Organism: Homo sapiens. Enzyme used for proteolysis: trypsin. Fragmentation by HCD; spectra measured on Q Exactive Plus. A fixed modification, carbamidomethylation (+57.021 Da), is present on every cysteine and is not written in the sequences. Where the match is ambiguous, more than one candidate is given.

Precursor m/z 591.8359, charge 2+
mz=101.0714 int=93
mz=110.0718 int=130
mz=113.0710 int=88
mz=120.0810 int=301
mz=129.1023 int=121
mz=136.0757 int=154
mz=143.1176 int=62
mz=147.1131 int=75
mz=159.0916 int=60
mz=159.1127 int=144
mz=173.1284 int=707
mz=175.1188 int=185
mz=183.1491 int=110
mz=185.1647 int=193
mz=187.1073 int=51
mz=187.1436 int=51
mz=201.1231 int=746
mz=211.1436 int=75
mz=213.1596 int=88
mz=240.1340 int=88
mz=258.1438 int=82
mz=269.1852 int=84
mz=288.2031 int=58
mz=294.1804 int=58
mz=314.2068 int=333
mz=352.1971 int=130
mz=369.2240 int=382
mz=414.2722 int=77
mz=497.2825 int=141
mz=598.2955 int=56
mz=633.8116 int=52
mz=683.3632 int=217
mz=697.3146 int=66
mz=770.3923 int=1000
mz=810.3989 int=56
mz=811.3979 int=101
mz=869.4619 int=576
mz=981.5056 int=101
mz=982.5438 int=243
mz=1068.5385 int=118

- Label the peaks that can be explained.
  175.1188 = y1, 369.2240 = y3, 497.2825 = y4, 683.3632 = y5, 770.3923 = y6, 869.4619 = y7, 982.5438 = y8, 201.1231 = b2, 314.2068 = b3, 352.1971 = y3-NH3, 173.1284 = a2, 159.1127 = internal-VS-CO, 185.1647 = internal-LV-CO, 187.1073 = internal-VS, 213.1596 = internal-LV, 101.0714 = imm Q, 159.0916 = imm W

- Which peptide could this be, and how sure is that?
  SLLVSWQPPR 99%

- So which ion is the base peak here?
  The signal at m/z 770.3923 is annotated y6: the last 6 residues (SWQPPR), charge 1+.

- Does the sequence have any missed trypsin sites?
  Zero missed sites.

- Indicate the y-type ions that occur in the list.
  y1, y3, y4, y5, y6, y7 and y8.